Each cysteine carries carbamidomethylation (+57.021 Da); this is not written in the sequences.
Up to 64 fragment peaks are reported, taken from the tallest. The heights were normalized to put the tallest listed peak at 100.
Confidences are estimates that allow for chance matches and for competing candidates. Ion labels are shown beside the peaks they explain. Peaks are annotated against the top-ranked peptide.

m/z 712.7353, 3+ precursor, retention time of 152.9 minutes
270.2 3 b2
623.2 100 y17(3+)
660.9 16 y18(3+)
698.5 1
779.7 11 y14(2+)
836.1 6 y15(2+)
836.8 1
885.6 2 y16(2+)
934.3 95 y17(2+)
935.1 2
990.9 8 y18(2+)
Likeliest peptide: [+43.0058]-ILPVLPDDLIERATASLEK - doubtful
Observed mass: 2135.184 Da

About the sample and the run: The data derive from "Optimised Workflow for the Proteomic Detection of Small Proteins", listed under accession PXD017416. Taxon: Bacillus subtilis subsp. subtilis str. 168. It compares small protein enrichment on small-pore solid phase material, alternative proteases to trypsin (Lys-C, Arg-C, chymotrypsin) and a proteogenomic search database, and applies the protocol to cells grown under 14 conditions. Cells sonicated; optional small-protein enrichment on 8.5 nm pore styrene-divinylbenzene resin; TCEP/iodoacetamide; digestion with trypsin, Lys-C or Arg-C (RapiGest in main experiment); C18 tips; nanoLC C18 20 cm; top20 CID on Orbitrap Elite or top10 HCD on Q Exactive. Conditions of this sample: strain: 168 trp+; material: cells; extract: Lys-C digest; method: LTQ Orbitrap Elite, CID. Protein cleavage by trypsin. Which fragmentation method? CID. Fragment m/z values are accurate only to about 0.5.